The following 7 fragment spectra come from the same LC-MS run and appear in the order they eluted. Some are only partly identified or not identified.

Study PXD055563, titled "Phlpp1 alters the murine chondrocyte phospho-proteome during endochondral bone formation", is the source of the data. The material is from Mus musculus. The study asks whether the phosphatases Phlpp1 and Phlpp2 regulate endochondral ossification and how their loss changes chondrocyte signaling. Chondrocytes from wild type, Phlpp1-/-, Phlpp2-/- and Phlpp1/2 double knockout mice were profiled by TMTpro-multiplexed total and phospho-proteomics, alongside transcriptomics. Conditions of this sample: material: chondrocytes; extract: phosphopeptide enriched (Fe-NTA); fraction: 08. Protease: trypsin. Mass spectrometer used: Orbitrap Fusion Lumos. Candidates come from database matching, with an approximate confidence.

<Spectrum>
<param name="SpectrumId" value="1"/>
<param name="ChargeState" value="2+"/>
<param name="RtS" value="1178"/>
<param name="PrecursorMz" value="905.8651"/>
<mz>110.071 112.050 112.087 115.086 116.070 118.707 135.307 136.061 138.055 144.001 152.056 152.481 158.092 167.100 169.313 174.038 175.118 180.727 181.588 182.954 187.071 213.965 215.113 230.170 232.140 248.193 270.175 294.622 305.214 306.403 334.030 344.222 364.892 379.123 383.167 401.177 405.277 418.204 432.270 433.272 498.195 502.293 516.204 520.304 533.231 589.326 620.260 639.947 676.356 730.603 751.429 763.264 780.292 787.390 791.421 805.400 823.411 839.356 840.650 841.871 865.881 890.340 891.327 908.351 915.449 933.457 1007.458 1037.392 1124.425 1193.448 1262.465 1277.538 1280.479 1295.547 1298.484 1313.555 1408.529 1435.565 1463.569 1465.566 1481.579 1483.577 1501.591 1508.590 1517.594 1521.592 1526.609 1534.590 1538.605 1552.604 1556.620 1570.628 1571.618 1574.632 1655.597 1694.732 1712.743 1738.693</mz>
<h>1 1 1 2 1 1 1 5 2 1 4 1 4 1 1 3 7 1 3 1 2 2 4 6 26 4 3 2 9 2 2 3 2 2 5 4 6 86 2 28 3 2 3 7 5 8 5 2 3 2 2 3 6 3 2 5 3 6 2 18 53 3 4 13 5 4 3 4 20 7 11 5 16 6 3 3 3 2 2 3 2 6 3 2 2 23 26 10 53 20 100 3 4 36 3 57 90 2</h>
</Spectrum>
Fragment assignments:
m/z 175.118: y1
m/z 232.140: y2
m/z 418.204: y4
m/z 533.231: y5
m/z 620.260: y6
m/z 780.292: y7
m/z 908.351: y8
m/z 1037.392: y9
m/z 1124.425: y10
m/z 433.272: b1
m/z 520.304: b2
m/z 158.092: y1-NH3
m/z 215.113: y2-NH3
m/z 401.177: y4-NH3
m/z 516.204: y5-NH3
m/z 763.264: y7-NH3
m/z 890.340: y8-H2O
m/z 891.327: y8-NH3
m/z 1193.448: y11-H3PO4
m/z 1280.479: y12-H3PO4
m/z 502.293: b2-H2O
m/z 589.326: b3-H3PO4
m/z 676.356: b4-H3PO4
m/z 805.400: b5-H3PO4
m/z 933.457: b6-H3PO4
m/z 1295.547: b9-H3PO4
m/z 405.277: a1
m/z 112.087: imm. R-NH3
m/z 305.214: cleaved tag
First choice: (+304.21)-QSS(+79.97)SEQC(+57.02)SDGEGR, very high

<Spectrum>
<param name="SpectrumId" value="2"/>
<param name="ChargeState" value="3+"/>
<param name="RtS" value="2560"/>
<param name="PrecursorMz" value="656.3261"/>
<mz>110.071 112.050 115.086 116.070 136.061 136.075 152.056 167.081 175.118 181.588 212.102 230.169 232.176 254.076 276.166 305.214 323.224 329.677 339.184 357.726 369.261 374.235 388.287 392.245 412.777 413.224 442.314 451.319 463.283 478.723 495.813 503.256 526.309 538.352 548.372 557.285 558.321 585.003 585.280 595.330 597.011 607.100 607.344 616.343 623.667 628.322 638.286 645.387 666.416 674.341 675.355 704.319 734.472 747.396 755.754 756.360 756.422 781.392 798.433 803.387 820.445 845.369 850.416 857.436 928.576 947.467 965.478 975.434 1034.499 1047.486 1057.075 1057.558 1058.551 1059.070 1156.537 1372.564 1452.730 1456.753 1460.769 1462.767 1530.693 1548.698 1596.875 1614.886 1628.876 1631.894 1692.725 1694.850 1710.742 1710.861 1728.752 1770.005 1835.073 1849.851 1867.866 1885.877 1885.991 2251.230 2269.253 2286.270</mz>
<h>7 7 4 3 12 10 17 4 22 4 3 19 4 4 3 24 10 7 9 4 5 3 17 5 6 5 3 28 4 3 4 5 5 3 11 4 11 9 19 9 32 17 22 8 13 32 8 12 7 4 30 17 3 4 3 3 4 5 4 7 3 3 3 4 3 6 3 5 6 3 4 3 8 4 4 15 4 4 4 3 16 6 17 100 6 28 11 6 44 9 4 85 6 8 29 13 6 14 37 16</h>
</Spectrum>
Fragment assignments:
m/z 175.118: y1
m/z 276.166: y2
m/z 413.224: y3
m/z 526.309: y4
m/z 369.261: b1++
m/z 412.777: b2++
m/z 595.330: y5-H3PO4
m/z 781.392: y7-H3PO4
m/z 495.813: b4-H3PO4++
m/z 1456.753: b8-H3PO4
m/z 623.667: precursor-H3PO4+++
m/z 110.071: imm. H
m/z 305.214: cleaved tag
First choice: (+304.21)-K(+304.21)SPS(+79.97)ADS(+79.97)IHTR, low; else (+304.21)-K(+304.21)S(+79.97)PSADS(+79.97)IHTR, low
The peaks do not settle the modification site.

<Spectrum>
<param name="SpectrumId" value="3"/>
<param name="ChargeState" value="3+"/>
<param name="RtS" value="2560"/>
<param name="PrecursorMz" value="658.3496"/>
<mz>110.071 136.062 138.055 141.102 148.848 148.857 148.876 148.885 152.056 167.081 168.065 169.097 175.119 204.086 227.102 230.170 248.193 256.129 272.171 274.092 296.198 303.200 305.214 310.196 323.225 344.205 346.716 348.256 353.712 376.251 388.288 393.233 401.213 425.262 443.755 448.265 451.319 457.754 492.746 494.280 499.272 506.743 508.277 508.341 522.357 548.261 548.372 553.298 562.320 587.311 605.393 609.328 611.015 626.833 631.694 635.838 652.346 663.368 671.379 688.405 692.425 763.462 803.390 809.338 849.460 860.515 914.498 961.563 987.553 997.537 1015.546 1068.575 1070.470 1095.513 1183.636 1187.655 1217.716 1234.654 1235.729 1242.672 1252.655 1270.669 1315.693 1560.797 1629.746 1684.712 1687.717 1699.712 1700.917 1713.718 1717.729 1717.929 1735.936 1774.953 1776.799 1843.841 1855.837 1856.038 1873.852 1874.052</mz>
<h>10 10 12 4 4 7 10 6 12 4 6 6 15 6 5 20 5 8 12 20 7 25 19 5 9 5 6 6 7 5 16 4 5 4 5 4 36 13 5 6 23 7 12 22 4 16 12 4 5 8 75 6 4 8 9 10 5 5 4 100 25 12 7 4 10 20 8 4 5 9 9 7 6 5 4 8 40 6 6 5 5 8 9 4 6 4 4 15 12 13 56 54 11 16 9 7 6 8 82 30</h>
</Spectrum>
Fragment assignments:
m/z 451.319: y1
m/z 508.341: y2
m/z 605.393: y3
m/z 303.200: y3++
m/z 692.425: y4
m/z 346.716: y4++
m/z 763.462: y5
m/z 860.515: y6
m/z 961.563: y7
m/z 1187.655: y9
m/z 310.196: b3++
m/z 506.743: b6++
m/z 688.405: b4-H3PO4
m/z 393.233: b5-H3PO4++
m/z 914.498: b6-H3PO4
m/z 457.754: b6-H3PO4++
m/z 1015.546: b7-H3PO4
m/z 1095.513: b7-H2O
m/z 508.277: b7-H3PO4++
m/z 548.261: b7-H2O++
m/z 1183.636: b9-H3PO4
m/z 1270.669: b10-H3PO4
m/z 635.838: b10-H3PO4++
m/z 652.346: precursor-H2O+++
m/z 256.129: int PAS
m/z 305.214: cleaved tag
First choice: (+304.21)-RSAS(+79.97)PETPASPGK(+304.21), very high

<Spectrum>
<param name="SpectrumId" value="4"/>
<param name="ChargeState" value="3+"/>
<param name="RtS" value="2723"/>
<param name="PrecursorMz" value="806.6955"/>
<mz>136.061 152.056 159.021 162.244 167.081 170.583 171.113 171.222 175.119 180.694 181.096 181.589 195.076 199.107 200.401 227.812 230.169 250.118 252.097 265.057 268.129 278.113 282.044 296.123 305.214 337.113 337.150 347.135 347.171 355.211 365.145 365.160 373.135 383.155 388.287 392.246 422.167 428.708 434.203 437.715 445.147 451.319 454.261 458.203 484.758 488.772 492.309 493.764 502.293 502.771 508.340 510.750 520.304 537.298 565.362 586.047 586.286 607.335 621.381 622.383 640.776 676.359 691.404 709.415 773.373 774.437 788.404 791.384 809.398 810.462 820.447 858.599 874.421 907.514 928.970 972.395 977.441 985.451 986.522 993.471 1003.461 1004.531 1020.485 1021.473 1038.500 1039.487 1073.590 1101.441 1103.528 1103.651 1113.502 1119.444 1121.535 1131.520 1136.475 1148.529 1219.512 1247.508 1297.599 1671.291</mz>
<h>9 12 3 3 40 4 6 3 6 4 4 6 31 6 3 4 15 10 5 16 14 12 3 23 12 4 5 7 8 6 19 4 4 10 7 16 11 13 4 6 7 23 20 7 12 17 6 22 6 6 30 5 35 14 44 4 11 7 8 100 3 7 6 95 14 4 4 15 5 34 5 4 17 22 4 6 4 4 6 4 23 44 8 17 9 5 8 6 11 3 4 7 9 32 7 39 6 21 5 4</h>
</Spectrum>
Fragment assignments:
m/z 451.319: y1
m/z 508.340: y2
m/z 565.362: y3
m/z 622.383: y4
m/z 709.415: y5
m/z 355.211: y5++
m/z 810.462: y6
m/z 907.514: y7
m/z 454.261: y7++
m/z 586.286: y9++
m/z 392.246: b1
m/z 520.304: b2
m/z 607.335: b3
m/z 1119.444: b7
m/z 1247.508: b8
m/z 691.404: y5-H2O
m/z 488.772: y8-H3PO4++
m/z 1073.590: y9-H3PO4
m/z 537.298: y9-H3PO4++
m/z 502.293: b2-H2O
m/z 676.359: b4-H3PO4
m/z 791.384: b5-H3PO4
m/z 972.395: b6-H2O
m/z 1021.473: b7-H3PO4
m/z 1101.441: b7-H2O
m/z 492.309: a2
m/z 1219.512: a8
m/z 171.113: int PT-CO
m/z 181.096: int PT-H2O
m/z 199.107: int PT
m/z 265.057: int PS(+79.97)
m/z 305.214: cleaved tag
First choice: (+304.21)-SQSS(+79.97)DTEQPS(+79.97)PTSGGGK(+304.21), moderate; else (+304.21)-SQSSDT(+79.97)EQPS(+79.97)PTSGGGK(+304.21), very low
The peaks do not settle the modification site.

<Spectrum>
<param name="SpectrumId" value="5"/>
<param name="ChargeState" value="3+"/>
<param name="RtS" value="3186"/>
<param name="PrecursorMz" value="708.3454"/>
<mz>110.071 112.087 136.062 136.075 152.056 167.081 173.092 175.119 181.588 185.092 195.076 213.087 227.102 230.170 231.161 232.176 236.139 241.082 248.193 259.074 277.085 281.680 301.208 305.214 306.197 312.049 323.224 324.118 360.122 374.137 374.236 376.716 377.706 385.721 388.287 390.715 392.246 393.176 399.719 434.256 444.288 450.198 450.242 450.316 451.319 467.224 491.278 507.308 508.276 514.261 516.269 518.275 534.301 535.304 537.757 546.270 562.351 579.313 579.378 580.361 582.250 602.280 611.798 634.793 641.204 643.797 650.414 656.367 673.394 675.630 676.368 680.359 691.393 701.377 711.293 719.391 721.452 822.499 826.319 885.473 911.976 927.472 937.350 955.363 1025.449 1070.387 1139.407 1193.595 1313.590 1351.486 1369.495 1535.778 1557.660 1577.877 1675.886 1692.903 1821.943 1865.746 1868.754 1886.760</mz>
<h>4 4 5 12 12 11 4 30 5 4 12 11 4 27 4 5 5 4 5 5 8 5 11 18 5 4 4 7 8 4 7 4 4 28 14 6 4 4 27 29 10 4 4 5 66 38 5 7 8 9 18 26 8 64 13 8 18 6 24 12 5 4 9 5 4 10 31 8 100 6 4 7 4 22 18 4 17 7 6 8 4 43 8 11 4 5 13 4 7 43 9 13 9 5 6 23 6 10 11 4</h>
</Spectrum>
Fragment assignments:
m/z 451.319: y1
m/z 579.378: y2
m/z 650.414: y3
m/z 721.452: y4
m/z 822.499: y5
m/z 434.256: b1
m/z 535.304: b2
m/z 1025.449: b6
m/z 562.351: y2-NH3
m/z 281.680: y2-NH3++
m/z 701.377: b4-H3PO4
m/z 927.472: b6-H3PO4
m/z 507.308: a2
m/z 374.137: int PEM(+15.99)
m/z 305.214: cleaved tag
First choice: (+304.21)-ETPS(+79.97)PEM(+15.99)ETAAQK(+304.21), very high

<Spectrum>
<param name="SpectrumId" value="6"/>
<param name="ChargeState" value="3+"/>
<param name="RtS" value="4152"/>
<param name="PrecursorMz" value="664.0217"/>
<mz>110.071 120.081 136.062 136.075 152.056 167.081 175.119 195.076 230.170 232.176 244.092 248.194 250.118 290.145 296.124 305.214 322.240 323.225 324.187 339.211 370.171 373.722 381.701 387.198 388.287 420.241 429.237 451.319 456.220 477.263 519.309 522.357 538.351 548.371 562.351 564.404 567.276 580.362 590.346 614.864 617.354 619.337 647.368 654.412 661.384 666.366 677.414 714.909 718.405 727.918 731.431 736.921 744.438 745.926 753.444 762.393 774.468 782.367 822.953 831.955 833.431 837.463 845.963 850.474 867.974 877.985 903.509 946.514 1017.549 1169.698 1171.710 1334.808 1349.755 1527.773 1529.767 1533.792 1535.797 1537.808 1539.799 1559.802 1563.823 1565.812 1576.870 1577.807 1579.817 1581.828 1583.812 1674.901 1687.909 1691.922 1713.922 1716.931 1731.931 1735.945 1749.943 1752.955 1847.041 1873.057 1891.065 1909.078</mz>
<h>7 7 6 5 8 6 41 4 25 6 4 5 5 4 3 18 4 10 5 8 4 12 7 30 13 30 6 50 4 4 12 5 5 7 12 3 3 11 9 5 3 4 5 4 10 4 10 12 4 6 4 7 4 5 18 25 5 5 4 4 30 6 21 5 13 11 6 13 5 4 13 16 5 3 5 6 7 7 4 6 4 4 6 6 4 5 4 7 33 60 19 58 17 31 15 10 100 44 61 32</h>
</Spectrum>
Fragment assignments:
m/z 175.119: y1
m/z 290.145: y2
m/z 387.198: y3
m/z 420.241: b1
m/z 477.263: b2
m/z 590.346: b3
m/z 661.384: b4
m/z 774.468: b5
m/z 903.509: b6
m/z 370.171: y3-NH3
m/z 456.220: y4-H3PO4
m/z 736.921: y11-H3PO4++
m/z 753.444: b9-H3PO4++
m/z 562.351: a3
m/z 305.214: cleaved tag
First choice: (+304.21)-DGLALEK(+304.21)TS(+79.97)PDR, high

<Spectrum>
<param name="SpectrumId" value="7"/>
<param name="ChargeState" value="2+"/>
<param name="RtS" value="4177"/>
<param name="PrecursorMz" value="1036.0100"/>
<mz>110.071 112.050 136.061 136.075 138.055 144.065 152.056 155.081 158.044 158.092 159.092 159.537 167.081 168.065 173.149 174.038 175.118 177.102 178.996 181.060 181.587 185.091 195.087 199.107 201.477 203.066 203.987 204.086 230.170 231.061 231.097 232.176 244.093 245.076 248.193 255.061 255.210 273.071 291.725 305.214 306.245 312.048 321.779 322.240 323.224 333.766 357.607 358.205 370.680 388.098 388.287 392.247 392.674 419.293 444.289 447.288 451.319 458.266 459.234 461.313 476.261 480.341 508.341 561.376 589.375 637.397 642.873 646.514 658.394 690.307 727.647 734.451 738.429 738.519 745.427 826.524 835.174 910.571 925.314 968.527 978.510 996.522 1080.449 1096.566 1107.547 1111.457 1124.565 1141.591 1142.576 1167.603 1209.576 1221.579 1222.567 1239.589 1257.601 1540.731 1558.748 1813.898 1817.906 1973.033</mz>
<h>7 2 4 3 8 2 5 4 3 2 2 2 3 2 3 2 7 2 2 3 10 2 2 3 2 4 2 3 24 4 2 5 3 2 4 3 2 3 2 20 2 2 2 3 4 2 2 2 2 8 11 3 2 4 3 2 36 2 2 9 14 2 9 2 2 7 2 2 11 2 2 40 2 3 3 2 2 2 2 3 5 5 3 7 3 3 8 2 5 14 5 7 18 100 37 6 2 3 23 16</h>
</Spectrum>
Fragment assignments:
m/z 451.319: y1
m/z 637.397: y2
m/z 734.451: y3
m/z 978.510: y5
m/z 1141.591: y6
m/z 461.313: b1
m/z 589.375: b2
m/z 658.394: b3-H3PO4
m/z 745.427: b4-H3PO4
m/z 1124.565: b7-H3PO4
m/z 1239.589: b8-H3PO4
m/z 561.376: a2
m/z 136.075: imm. Y
m/z 159.092: imm. W
m/z 305.214: cleaved tag
First choice: (+304.21)-RQS(+79.97)SSYEDPWK(+304.21), low; else (+304.21)-RQSS(+79.97)SYEDPWK(+304.21), very low; else (+304.21)-RQSSS(+79.97)YEDPWK(+304.21), very low
The peaks do not settle the modification site.